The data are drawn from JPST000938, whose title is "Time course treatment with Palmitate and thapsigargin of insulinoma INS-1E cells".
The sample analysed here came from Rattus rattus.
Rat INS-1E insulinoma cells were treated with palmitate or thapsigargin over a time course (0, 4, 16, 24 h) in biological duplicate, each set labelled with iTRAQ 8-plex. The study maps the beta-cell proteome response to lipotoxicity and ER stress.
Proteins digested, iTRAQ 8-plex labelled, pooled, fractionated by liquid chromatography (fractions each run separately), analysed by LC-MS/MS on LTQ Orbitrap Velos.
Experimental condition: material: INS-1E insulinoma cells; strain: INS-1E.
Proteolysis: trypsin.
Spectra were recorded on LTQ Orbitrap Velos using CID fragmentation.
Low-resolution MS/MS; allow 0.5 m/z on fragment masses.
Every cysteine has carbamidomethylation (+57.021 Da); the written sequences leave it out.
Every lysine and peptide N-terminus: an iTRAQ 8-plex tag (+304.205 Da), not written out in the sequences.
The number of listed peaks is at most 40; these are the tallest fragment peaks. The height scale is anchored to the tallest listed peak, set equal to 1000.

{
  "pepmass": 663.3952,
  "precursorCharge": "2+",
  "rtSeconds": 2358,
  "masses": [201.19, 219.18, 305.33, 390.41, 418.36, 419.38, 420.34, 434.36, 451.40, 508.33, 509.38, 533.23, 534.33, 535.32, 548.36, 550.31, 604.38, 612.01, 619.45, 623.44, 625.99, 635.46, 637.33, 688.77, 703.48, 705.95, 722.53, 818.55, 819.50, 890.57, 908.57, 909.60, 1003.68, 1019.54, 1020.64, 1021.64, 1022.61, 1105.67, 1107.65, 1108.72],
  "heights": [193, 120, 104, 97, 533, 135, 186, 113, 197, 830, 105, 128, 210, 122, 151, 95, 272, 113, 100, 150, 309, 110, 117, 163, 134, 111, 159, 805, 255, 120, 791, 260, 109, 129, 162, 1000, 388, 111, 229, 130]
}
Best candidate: IGEVDGK (confidence 50%) or LGEVDGK (confidence 50%)
Identified fragments, assuming the first: {"a1": 390.41, "b1": 418.36, "b1+i": 419.38, "y1-NH3": 434.36, "y1": 451.40, "y2": 508.33, "y2+i": 509.38, "b3": 604.38, "y3": 623.44, "b4": 703.48, "y4": 722.53, "b5": 818.55, "b5+i": 819.50, "y6-H2O": 890.57, "y6": 908.57, "y6+i": 909.60}